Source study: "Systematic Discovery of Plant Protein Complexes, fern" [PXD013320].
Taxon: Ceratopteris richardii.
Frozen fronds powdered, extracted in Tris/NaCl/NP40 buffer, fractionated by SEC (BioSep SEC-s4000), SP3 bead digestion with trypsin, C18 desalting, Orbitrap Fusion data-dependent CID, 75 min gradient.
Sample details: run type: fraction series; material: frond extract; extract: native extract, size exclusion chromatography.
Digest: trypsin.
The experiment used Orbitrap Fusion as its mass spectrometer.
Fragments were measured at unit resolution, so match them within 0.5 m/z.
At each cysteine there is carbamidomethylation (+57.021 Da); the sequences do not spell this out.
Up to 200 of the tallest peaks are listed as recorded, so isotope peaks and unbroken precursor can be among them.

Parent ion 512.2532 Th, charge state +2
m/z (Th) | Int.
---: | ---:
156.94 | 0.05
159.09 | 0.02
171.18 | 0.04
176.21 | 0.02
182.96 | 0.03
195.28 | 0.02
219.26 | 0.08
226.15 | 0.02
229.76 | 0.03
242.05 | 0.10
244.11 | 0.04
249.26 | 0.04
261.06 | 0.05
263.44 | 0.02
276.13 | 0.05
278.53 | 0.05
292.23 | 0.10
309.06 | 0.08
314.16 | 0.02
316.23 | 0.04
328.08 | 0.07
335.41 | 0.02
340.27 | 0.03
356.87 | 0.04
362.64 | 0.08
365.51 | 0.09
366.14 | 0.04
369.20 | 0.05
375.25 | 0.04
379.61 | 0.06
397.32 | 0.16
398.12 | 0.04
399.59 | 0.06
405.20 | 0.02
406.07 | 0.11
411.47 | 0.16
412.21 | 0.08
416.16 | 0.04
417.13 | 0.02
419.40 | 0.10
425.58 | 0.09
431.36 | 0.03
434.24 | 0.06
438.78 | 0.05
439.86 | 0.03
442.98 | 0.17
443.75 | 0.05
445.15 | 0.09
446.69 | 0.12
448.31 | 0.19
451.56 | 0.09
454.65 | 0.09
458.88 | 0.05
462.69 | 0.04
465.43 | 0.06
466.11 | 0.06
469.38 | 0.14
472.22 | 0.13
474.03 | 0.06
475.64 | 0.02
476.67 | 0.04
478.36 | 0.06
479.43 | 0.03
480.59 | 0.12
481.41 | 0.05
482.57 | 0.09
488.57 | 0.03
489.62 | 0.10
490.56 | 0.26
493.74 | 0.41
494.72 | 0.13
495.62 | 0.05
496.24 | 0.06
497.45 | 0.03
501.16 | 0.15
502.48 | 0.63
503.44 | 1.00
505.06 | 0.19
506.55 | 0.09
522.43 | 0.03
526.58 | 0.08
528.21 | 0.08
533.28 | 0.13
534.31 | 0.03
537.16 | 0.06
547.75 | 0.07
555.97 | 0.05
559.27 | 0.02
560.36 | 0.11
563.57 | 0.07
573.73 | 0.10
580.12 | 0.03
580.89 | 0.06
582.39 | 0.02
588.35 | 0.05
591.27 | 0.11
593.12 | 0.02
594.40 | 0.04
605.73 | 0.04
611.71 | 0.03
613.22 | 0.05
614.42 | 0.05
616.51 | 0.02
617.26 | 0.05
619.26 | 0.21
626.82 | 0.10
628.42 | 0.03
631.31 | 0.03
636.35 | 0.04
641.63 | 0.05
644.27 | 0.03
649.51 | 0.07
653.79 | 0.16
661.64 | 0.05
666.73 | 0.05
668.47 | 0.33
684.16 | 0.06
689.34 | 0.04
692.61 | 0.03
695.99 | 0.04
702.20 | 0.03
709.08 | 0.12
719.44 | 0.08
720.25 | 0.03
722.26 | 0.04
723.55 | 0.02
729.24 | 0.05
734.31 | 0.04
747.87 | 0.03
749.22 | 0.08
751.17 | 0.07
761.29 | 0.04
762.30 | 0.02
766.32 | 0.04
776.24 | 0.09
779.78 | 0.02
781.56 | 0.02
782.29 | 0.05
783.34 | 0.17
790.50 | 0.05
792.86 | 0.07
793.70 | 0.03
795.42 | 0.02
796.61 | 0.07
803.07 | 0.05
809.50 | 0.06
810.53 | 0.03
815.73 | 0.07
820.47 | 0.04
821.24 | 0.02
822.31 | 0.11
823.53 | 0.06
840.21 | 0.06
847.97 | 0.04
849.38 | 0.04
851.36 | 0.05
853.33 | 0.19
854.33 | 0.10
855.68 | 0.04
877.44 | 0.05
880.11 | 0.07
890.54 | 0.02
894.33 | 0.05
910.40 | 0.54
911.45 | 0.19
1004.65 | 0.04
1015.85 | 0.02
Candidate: IGAYEDVEK
Confidence: secure
Chemical formula: C45H70N10O17
Error: -0.2 ppm
Matched intensity: 20%
Bonds covered: 7 of 8
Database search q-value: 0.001
Taxon: Ceratopteris richardii
Residues whose order the peaks leave open: E5-D6
Labelled peaks:
503.44: precursor-H2O(2+)
910.40: y8
619.26: y5
853.33: y7
911.45: y8 13C
472.22: y4-H2O
242.05: b3
854.33: y7 13C
877.44: b8
782.29: y6
276.13: y2
375.25: y3
171.18: b2
405.20: b4